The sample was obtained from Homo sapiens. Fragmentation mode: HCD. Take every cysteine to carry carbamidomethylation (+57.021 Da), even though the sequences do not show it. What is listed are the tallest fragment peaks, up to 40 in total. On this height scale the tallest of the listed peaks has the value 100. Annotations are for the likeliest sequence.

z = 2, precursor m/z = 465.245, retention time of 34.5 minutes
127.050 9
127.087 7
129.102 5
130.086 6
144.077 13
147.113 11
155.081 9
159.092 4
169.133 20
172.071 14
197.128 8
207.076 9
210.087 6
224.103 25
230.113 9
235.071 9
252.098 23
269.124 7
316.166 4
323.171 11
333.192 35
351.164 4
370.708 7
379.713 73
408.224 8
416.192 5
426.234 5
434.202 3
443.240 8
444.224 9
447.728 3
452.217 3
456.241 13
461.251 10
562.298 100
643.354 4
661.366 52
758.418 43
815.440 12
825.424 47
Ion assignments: 147.113 y1 +K, 333.192 y2 +W, 461.251 y3 +Q, 562.298 y4 +T, 661.366 y5 +V, 758.418 y6 +P, 379.713 y6++, 815.440 y7 +G, 408.224 y7++, 172.071 b2 +NG, 269.124 b3 +P, 129.102 y1-H2O, 130.086 y1-NH3, 316.166 y2-NH3, 443.240 y3-H2O, 444.224 y3-NH3, 643.354 y5-H2O, 370.708 y6-H2O++, 252.098 b3-NH3, 351.164 b4-NH3, 452.217 b5-NH3, 144.077 a2, 456.241 precursor-H2O++, 127.087 GP-CO internal, 155.081 GP internal, 169.133 PV-CO internal, 197.128 PV internal, 230.113 TQ internal, 416.192 TQW internal, 426.234 PVTQ internal, 159.092 Imm-W
Peptide: NGPVTQWK, 99%
Bond coverage: 7 of 7
Protein: Spindlin-1 (SPIN1, Q9Y657)
Location: 66-73
Protein's organism: Homo sapiens
Order taken from the database: none